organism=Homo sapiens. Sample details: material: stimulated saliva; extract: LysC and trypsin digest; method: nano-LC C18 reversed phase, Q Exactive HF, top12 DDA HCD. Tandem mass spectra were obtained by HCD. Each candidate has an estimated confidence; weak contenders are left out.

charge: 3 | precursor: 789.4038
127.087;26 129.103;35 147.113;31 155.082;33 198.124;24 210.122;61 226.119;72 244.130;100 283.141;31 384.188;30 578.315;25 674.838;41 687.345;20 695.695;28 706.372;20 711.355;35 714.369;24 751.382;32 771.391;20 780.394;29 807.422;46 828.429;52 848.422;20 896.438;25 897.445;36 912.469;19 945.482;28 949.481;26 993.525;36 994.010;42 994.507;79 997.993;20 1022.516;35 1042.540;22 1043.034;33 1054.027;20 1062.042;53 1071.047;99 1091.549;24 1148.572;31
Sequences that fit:
1) PQGPPPHPGKPQGPPPQEGNKPQ, probability 99%
Modifications: none; Elemental formula: C105H160N32O31; Theoretical neutral mass: 2365.1927 Da; Cleavages seen: 12 of 22; Source protein: Basic salivary proline-rich protein 3 (PRB3, Q04118); Order not fixed by the main ion series: P1-Q2, P6-H7, P8-K10, P11-Q12, P16-E18, G19-N20, P22-Q23
Peaks accounted for:
244.130	y2
897.445	y8
1091.549	y10
1148.572	y11
687.345	y13++
828.429	y16++
945.482	y18++
994.010	y19++
1042.540	y20++
1071.047	y21++
714.369	y21+++
226.119	b2
283.141	b3
711.355	b7
993.525	b10
912.469	b18++
997.993	b20++
1062.042	b21++
771.391	y15-NH3++
198.124	a2
127.087	internal-GP-CO
155.082	internal-GP
994.507	y19++ iso1
1043.034	y20++ iso1